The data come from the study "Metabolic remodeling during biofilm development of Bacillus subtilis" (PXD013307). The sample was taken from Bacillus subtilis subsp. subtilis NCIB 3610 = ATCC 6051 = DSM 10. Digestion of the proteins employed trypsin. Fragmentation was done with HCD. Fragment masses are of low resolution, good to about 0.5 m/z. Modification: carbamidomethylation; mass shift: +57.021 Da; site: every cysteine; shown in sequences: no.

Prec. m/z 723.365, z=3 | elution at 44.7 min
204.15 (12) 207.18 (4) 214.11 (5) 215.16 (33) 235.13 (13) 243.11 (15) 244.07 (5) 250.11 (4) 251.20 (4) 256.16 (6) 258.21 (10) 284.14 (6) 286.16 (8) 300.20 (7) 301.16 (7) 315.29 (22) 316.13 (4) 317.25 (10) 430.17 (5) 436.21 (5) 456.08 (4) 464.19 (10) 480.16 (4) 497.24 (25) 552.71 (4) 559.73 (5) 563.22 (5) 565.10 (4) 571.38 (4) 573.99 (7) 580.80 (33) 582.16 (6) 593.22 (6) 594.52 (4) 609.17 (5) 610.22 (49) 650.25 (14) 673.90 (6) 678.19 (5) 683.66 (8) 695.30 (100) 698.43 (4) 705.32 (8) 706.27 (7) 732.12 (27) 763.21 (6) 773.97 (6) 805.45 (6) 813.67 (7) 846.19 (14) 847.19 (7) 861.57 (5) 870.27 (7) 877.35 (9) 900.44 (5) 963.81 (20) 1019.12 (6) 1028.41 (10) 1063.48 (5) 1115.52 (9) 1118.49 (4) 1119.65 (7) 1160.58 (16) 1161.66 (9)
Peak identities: {"y2": 204.15, "y3": 317.25, "y4": 464.19, "y5": 593.22, "y6": 650.25, "y8": 900.44, "y10": 1115.52, "y13++": 732.12, "y15+++": 580.80, "y17++": 963.81, "b2": 243.11, "a2": 215.16, "y9 or y18++": 1028.41}
Call: IEGENYPHLSQHIGEFLGK
Chance of being right: 0.99
Mods: none | Chemical formula: C98H146N26O30 | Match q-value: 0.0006 | Measured neutral mass: 2167.073 Da | Residues the ladder does not order: I1-E2, G3-E4, N5-Y6, P7-L9, S10-Q11, H12-I13, G18-K19